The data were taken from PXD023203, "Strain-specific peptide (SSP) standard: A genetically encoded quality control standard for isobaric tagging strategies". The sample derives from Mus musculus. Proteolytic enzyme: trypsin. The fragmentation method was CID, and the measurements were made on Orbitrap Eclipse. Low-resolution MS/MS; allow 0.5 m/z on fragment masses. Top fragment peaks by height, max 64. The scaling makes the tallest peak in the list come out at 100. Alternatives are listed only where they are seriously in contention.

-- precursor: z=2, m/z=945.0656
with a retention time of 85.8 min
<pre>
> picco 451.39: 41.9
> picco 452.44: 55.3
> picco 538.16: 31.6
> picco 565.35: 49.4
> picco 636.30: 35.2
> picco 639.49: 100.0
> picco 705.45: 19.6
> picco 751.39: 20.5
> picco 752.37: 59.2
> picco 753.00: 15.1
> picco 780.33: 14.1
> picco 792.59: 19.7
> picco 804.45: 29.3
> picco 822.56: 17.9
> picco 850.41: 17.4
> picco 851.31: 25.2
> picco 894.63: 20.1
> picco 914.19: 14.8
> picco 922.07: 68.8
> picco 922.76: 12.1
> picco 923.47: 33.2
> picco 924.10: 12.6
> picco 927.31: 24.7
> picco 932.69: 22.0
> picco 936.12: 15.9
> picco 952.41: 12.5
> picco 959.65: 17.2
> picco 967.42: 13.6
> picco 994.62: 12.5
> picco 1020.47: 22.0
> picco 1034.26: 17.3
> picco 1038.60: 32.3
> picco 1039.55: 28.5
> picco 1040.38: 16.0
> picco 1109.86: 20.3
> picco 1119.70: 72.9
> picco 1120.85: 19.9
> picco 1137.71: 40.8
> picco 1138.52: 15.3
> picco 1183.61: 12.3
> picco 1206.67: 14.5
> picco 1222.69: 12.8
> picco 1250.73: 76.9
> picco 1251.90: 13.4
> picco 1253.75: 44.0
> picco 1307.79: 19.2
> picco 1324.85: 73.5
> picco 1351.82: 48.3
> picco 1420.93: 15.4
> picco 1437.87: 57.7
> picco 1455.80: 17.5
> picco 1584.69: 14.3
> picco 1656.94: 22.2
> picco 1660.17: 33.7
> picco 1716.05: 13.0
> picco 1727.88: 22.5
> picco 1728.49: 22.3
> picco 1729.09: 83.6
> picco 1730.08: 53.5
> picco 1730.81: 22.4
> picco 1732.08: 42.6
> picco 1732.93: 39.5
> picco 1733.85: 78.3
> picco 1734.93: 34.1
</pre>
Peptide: [TMTpro]-FLAS[Formyl]VSTVLTSK[TMTpro] (45%); else [TMTpro]-FIAS[Formyl]VSTVLTSK[TMTpro] (45%)
Leucine and isoleucine cannot be told apart here.
Interpreted peaks for the leading candidate:
ion	m/z
y1	451.39
b1	452.44
b2	565.35
b3	636.30
y3	639.49
b4	751.39
y4	752.37
a5	822.56
b5	850.41
precursor-H2O^2	936.12
b7	1038.60
b8-H2O	1119.70
b8-H2O isotope	1120.85
b8	1137.71
b8 isotope	1138.52
b9	1250.73
b9 isotope	1251.90
y9	1253.75
y10-NH3	1307.79
y10	1324.85
b10	1351.82
y11-NH3 or b11-H2O	1420.93
y11	1437.87